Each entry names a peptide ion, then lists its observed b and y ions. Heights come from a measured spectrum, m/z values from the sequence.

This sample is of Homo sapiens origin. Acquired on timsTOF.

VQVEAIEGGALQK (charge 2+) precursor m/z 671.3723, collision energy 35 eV
228.134 58 b2
327.203 20 b3
388.255 23 y3
456.245 13 b4
516.314 19 y5
527.282 30 b5
573.336 38 y6
640.366 29 b6
702.378 100 y7
769.409 16 b7
815.462 30 y8
826.430 15 b8
883.452 13 b9
886.499 19 y9
954.489 13 b10
1015.542 57 y10
1114.610 54 y11
1242.669 8 y12

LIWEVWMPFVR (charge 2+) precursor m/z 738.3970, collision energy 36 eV
274.187 44 y2
413.255 38 b3
518.309 85 y4
542.297 81 b4
641.366 34 b5
649.349 81 y5
827.445 48 b6
835.428 100 y6
934.497 44 y7
958.486 48 b7
1063.539 25 y8
1249.619 47 y9
1362.703 21 y10

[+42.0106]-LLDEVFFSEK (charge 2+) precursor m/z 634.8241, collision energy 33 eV
269.186 24 b2
276.155 32 y2
363.187 30 y3
384.213 25 b3
510.256 34 y4
513.255 37 b4
612.324 13 b5
657.324 63 y5
756.393 29 y6
759.392 45 b6
885.435 46 y7
1000.462 100 y8
1113.546 29 y9

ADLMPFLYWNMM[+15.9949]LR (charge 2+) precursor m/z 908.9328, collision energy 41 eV
300.155 100 b3
431.196 44 b4
528.249 24 b5
566.279 28 y4
680.322 25 y5
788.401 26 b7
866.401 34 y6
951.464 33 b8
1029.464 50 y7
1386.670 33 y10

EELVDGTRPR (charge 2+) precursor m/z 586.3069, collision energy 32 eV
272.172 45 y2
428.273 10 y3
471.245 25 b4
529.320 54 y4
586.272 100 b5
586.342 48 y5
643.293 17 b6
744.341 25 b7
900.442 42 b8
997.495 19 b9
1042.564 26 y9

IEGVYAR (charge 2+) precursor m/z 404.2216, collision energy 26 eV
246.156 100 y2
409.219 56 y3
508.288 29 y4
565.309 47 y5
694.352 66 y6

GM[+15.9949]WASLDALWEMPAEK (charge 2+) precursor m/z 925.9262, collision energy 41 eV
205.064 10 b2
276.155 24 y2
347.193 13 y3
391.143 39 b3
444.245 100 y4
462.181 44 b4
549.213 31 b5
575.286 34 y5
662.297 53 b6
704.328 31 y6
777.324 25 b7
848.361 24 b8
890.408 56 y7
961.445 24 b9
1003.492 44 y8
1074.529 41 y9
1147.524 21 b10
1189.556 31 y10
1276.567 6 b11
1302.640 18 y11
1389.672 7 y12
1407.607 11 b12
1460.709 18 y13
1646.788 20 y14

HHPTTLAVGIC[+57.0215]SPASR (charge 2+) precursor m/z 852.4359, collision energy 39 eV
275.125 43 b2
574.273 71 b5
677.304 39 y6
687.357 46 b6
758.394 69 b7
847.409 100 y8
857.463 23 b8
946.477 61 y9
1017.515 51 y10
1231.646 31 y12
1332.694 38 y13
1429.747 44 y14
1529.753 35 b15

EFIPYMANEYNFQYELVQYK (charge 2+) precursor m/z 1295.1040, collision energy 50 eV
438.235 100 y3
650.318 43 b5
650.387 17 y5
779.430 34 y6
781.359 28 b6
1095.482 52 b9
1258.545 51 b10
1372.588 30 b11

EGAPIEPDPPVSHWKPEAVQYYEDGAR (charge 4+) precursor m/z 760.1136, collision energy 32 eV
303.178 71 y3
355.161 51 b4
418.204 61 y4
437.190 60 y7++
468.245 36 b5
501.220 35 y8++
547.247 20 y5
597.288 27 b6
699.320 31 y12++
710.310 100 y6
763.368 32 y13++
809.368 58 b8
873.374 53 y7
906.420 30 b9
924.937 60 y15++
968.453 28 y16++
969.473 37 b18++
1001.432 39 y8
1003.473 15 b10
1066.513 34 y18++
1083.037 43 b20++
1115.040 64 y19++
1172.553 66 y20++
1221.080 29 y21++
1285.601 24 y22++
1342.143 23 y23++
1397.633 39 y12

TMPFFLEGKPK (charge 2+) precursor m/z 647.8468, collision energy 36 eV
233.095 65 b2
244.166 47 y2
372.261 17 y3
429.282 24 y4
477.217 21 b4
558.325 74 y5
624.285 14 b5
671.409 33 y6
737.369 41 b6
818.477 100 y7
965.545 32 y8
1062.598 81 y9

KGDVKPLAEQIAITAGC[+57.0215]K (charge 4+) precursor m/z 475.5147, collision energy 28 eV
307.143 7 y2
364.165 28 y3
400.219 23 b4
405.248 33 b8++
435.202 23 y4
469.769 20 b9++
528.314 25 b5
533.798 30 b10++
536.250 100 y5
590.340 33 b11++
625.367 15 b6
625.859 20 b12++
649.334 61 y6
682.401 17 b13++
686.369 36 y13++
720.371 22 y7
738.451 10 b7
750.416 19 y14++
809.488 11 b8
833.455 22 y8
938.531 11 b9
961.514 12 y9
1066.589 26 b10
1179.673 9 b11

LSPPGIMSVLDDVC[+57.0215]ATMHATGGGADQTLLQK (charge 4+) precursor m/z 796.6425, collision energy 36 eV
388.255 28 y3
423.240 69 y7++
452.250 49 b5
501.340 32 y4
565.334 53 b6
602.387 40 y5
696.375 39 b7
783.407 38 b8
814.907 78 y16++
845.473 64 y7
850.425 94 y17++
882.475 44 b9
930.441 78 y18++
973.531 30 y9
979.975 100 y19++
1030.553 41 y10
1087.574 18 y11
1095.002 63 y21++
1106.016 91 b22++
1151.544 34 y22++
1225.613 19 b12
1291.588 35 b26++
1324.682 32 b13

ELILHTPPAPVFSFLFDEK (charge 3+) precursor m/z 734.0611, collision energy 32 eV
276.155 12 y2
354.208 10 b6++
469.302 11 b4
486.779 15 b9++
516.755 30 y8++
535.306 10 b10++
538.251 33 y4
584.840 27 b11++
606.361 18 b5
614.816 100 y10++
651.335 47 y5
658.374 22 b12++
701.890 20 b13++
707.409 8 b6
798.403 13 y6
804.461 9 b7
831.966 11 b15++
885.435 24 y7
972.551 25 b9
979.525 16 y17++
1032.504 16 y8
1131.572 7 y9
1168.672 19 b11
1228.625 22 y10